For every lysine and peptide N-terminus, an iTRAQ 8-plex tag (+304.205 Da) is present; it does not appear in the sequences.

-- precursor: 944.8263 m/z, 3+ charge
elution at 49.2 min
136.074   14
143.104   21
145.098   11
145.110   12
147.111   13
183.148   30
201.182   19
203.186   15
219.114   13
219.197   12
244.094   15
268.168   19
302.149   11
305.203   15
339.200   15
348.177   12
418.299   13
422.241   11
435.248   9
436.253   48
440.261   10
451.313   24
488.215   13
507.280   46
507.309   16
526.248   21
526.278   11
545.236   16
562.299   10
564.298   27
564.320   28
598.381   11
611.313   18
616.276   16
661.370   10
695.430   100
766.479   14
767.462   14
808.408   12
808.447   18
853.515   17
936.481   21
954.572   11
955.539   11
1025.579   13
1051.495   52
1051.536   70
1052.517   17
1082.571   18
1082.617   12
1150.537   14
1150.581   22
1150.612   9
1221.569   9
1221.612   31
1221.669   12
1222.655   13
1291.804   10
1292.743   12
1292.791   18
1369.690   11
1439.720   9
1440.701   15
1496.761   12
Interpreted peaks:
302.149	int(GPF)
339.200	int(PIGA)
436.253	b(1)+
451.313	y(1)+
488.215	int(PFQD)
507.280	b(2)+
564.320	b(3)+
598.381	y(2)+
661.370	b(4)+
695.430	y(3)+
766.479	y(4)+
808.447	b(5)+
853.515	y(5)+
936.481	b(6)+
954.572	y(6)+
1025.579	y(7)+
1051.536	b(7)+
1082.617	y(8)+
1150.581	b(8)+
1221.612	b(9)+
1292.743	y(10)+
1439.720	b(11)+
Leading candidate: MAGPFQDVAFATPIGATSAPFK (confident)
PTMs: only the fixed ones | Precursor mass error: -20.1 ppm | Explained intensity: 46% | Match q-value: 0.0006 | Protein: Peptidyl-prolyl cis-trans isomerase (Ahy_B03g068852, A0A0A6ZDY1) | Taxon: Arachis hypogaea | Measured neutral mass: 2831.457 Da

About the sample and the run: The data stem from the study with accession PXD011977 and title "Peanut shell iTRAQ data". The origin of the sample is Arachis hypogaea. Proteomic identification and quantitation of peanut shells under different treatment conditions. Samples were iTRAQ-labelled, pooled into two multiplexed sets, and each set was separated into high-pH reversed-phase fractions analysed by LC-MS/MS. Recorded for this sample: run type: fraction series; material: shell; extract: high-pH reversed-phase peptide fraction; itraq channels: mixed treatment conditions. Enzyme used for proteolysis: trypsin. Instrument = TripleTOF 5600.